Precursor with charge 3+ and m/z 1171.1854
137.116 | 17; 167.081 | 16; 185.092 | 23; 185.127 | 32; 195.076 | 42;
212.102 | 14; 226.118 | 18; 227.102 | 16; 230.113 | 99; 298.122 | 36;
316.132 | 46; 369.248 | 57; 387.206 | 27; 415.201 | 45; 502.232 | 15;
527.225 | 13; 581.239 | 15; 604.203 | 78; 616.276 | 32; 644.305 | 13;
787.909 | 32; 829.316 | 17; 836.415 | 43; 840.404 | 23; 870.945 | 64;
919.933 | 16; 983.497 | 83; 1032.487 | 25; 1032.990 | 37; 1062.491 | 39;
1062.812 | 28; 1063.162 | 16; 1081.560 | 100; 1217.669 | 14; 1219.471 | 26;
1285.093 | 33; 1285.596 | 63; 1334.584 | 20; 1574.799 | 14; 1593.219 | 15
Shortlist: not identified

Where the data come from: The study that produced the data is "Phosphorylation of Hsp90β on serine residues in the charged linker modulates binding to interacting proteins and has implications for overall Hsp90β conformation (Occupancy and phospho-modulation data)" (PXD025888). The biological source of the sample is Homo sapiens. Note that the instrument was Orbitrap Fusion.